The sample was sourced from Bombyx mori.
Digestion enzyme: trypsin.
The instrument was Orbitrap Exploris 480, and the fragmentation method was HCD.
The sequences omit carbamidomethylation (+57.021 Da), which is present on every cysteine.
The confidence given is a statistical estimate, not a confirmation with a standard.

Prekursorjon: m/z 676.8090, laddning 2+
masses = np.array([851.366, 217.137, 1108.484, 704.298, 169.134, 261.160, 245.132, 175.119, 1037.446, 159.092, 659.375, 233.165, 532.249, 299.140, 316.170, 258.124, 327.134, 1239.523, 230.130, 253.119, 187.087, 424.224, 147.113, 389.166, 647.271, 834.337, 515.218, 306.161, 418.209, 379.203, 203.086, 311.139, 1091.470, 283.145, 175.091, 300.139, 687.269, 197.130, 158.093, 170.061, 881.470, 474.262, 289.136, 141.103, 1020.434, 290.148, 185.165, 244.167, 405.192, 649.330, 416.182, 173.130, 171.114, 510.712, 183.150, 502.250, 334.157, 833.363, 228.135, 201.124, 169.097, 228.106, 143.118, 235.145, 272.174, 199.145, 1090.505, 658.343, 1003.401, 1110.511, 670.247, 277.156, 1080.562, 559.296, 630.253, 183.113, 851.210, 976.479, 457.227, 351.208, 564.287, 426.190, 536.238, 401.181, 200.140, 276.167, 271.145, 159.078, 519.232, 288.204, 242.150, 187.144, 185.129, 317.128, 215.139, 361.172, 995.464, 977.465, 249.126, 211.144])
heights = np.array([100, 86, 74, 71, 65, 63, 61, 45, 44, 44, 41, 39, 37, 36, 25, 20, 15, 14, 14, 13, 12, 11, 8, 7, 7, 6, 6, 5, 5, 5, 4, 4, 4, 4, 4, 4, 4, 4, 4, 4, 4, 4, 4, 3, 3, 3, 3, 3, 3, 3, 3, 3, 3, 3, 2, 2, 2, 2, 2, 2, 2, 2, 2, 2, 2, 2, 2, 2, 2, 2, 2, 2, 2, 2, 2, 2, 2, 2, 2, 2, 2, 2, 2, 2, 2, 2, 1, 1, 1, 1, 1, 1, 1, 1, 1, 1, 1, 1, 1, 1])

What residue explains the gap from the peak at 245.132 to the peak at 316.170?
The residue mass of alanine (A) is 71.037, which matches the gap of 71.038.

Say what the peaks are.
175.119 y1, 290.148 y2, 418.209 y3, 532.249 y4, 647.271 y5, 704.298 y6, 851.366 y7, 426.190 y7++, 1037.446 y8, 519.232 y8++, 1108.484 y9, 1239.523 y10, 245.132 b2, 316.170 b3, 502.250 b4, 158.093 y1-NH3, 401.181 y3-NH3, 515.218 y4-NH3, 630.253 y5-NH3, 687.269 y6-NH3, 833.363 y7-H2O, 834.337 y7-NH3, 510.712 y8-NH3++, 217.137 a2, 175.091 internal-MA-CO, 203.086 internal-MA, 230.130 internal-AW-CO, 258.124 internal-AW, 306.161 internal-WF-CO, 334.157 internal-WF, 389.166 internal-MAW, 405.192 internal-AWF, 536.238 internal-MAWF, 159.092 imm W

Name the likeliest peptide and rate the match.
IMAWFGDNQDR - 0.99

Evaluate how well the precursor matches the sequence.
Compared with the calculated m/z (676.8062), the error amounts to +4.1 ppm.

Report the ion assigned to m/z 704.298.
The ion observed at m/z 704.298 is y6. It represents the last 6 residues (GDNQDR), charge 1+.